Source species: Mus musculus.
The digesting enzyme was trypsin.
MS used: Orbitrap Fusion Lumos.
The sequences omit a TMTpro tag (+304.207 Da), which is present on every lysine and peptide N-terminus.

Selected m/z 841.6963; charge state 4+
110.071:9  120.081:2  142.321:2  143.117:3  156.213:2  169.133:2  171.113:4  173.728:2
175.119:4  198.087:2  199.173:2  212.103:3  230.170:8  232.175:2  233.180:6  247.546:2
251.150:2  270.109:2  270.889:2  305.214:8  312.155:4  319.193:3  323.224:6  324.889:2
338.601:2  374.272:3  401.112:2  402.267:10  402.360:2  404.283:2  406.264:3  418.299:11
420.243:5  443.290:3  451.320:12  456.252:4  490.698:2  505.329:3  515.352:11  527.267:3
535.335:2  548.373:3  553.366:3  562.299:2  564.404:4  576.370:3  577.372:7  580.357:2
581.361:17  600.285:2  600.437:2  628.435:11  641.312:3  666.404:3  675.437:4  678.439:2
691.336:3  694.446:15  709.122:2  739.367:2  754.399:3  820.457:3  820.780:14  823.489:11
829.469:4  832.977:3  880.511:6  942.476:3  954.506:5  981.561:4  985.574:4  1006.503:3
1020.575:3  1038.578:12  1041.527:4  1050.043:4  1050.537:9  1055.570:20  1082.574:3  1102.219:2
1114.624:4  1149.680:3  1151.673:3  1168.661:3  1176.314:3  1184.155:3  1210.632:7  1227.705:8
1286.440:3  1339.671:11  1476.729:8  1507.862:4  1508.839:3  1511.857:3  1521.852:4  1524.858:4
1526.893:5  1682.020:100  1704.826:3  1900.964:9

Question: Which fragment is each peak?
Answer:
  175.119 y1
  527.267 y4
  641.312 y5
  754.399 y6
  954.506 y8
  1082.574 y9
  1210.632 y10
  1339.671 y11
  1476.729 y12
  1704.826 y14
  1900.964 y16
  1050.043 y18++
  418.299 b1
  581.361 b2
  694.446 b3
  823.489 b4
  880.511 b5
  981.561 b6
  1038.578 b7
  1151.673 b8
  312.155 y5-H2O++
  942.476 y16-NH3++
  1041.527 y18-NH3++
  1020.575 b7-H2O
  553.366 a2
  562.299 int(PVDLH)
  110.071 H immonium
  305.214 whole tag
  1050.537 y18++ isotope

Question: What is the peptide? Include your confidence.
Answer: LYLEGTGINPTPVDLHEQQLSLNQHSR [99%]

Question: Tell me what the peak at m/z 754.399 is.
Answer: The ion at m/z 754.399 is y6, corresponding to the last 6 residues (LNQHSR), charge 1+.

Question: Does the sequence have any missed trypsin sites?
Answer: None.

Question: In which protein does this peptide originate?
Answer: NAD kinase 2, mitochondrial (Nadk2, Q8C5H8), residues 212 to 238.